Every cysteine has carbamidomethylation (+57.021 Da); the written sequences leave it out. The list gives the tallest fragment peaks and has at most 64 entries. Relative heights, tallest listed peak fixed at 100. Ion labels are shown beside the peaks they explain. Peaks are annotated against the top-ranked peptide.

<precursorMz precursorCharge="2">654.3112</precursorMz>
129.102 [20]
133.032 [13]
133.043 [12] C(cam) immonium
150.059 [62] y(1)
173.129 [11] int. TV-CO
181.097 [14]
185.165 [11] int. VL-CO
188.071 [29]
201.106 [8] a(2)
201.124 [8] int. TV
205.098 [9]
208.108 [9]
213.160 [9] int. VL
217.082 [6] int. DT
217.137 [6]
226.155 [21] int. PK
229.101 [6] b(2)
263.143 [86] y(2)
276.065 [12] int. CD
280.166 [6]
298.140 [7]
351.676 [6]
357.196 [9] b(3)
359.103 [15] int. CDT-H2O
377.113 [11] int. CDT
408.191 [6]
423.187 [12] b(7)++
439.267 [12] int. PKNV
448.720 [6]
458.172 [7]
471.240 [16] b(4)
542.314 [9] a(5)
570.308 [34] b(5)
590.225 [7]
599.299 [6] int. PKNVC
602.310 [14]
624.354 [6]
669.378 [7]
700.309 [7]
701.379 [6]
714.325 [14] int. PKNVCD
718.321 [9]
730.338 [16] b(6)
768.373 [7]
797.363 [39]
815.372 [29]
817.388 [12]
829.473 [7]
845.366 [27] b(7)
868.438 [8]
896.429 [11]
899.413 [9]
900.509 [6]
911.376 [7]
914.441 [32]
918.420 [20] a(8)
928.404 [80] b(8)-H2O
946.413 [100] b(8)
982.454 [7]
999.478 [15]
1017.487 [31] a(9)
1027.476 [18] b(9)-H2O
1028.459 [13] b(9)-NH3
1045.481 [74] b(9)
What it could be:
#1 MPKNVCDTVLM: 99%
Modified residues: only the fixed ones
Formula: C54H94N14O17S3
Theoretical neutral mass: 1306.6084 Da
Share of listed intensity explained: 67%
Bond coverage: 9 of 10
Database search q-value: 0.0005
Source protein: NADH dehydrogenase [ubiquinone] flavoprotein 1, mitochondrial (nuo-1, Q17880)
Protein positions: 338-348
Species: Caenorhabditis elegans
Observed mass: 1306.608 Da
Peptide ends: one end was not made by the enzyme
Residues whose order the peaks leave open: M1-P2

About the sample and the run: Material from Caenorhabditis elegans was analysed. The sample: strain: syp-4::ha(ie29); gfp::cosa-1(meIs8); genotype: HA-tagged SYP-4, GFP-tagged COSA-1; material: meiotic nuclei from germline; time: young adult (48 hours after L1); medium: peptone-enriched nematode growth medium with E. coli OP50; treatment: bait: anti-HA antibody (SYP-4::HA); extract: anti-HA immunoprecipitation, in-gel digestion. The digesting enzyme was chymotrypsin.